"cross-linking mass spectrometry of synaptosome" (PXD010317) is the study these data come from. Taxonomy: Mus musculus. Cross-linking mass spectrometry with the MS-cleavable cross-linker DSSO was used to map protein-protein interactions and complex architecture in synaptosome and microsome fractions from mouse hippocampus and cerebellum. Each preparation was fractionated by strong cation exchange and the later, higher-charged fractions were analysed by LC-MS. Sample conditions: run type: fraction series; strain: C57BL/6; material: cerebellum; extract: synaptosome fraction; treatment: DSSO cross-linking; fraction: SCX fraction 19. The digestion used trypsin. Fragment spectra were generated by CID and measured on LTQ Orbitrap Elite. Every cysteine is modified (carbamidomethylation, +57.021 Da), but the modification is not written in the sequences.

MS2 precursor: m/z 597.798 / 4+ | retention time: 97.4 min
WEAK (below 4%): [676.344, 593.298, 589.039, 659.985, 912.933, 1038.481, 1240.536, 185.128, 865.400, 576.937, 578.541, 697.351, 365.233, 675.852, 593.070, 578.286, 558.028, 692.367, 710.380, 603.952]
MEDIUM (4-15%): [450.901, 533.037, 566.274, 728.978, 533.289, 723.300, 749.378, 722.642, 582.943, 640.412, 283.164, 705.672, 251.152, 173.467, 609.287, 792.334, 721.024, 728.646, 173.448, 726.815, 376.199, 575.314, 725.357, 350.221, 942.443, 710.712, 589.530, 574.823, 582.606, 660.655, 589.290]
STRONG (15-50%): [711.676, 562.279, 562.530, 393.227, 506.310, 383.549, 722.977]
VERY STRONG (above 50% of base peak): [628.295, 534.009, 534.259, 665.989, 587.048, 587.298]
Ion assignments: 283.164 y4^2+; 574.823 y9^2+; 383.549 y9^3+; 675.852 y11^2+ +SD; 450.901 y11^3+; 566.274 y15^3+; 609.287 y16^3+ +E; 628.295 y17^3+ +G; 665.989 y18^3+ +L; 711.676 y19^3+ +H; 534.009 y19^4+; 749.378 y20^3+ +I; 562.279 y20^4+; 393.227 b3 +[+43.0058]-VIH; 506.310 b4 +L; 692.367 b6 +GE; 1038.481 b10; 1240.536 b12 +SD; 660.655 b18^3+; 365.233 a3; 593.298 precursor-H2O^4+; 534.259 y19^4+ 13C; 562.530 y20^4+ 13C
Top candidate: [+43.0058]-VIHLGEGSSDSDQAIRDRFSR - likely, 65%